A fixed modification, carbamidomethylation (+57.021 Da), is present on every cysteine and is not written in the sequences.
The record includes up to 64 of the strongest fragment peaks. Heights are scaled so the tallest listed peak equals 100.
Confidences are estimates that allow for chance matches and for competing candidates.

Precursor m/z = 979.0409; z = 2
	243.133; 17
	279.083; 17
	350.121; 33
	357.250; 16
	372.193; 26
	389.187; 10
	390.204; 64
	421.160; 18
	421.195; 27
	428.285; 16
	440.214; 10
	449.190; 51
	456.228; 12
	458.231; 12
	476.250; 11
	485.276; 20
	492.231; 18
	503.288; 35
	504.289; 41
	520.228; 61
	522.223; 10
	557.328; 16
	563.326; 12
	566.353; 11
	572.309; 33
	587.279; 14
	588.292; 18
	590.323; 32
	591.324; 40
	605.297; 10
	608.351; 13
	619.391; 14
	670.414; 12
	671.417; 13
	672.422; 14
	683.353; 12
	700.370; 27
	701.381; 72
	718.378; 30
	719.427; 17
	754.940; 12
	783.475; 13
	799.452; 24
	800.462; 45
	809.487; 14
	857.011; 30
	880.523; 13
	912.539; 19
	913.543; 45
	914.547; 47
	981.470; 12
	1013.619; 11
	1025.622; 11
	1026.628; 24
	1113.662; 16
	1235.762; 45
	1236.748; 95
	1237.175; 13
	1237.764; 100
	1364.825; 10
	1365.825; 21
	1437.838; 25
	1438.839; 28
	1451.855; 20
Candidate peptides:
1. MM[Oxidation]AVAPNLTVLVGELVGAR (0.50)
2. M[Oxidation]MAVAPNLTVLVGELVGAR (0.35)
The doubt is over which residue is modified.
Measured neutral mass: 1956.067 Da
Peak annotations under the best match: {"y7": 701.38, "y8": 800.46, "y9": 913.54, "y11": 1113.66, "y11++": 557.33, "y14": 1437.84, "y14++": 719.43, "y15++": 754.94, "b2": 279.08, "b3": 350.12, "b4": 449.19, "b5": 520.23, "b5-CH4SO": 456.23, "a4": 421.20, "a5": 492.23, "internal M[Oxidation]AVA": 389.19, "y9 iso1": 914.55, "y14 iso1": 1438.84}

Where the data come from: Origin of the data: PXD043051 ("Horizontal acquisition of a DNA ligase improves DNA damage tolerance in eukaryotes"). Taxonomy: Adineta vaga. The sample: material: whole animal soluble protein extract. Peptides were generated by digestion with trypsin. Spectra were acquired on timsTOF Pro.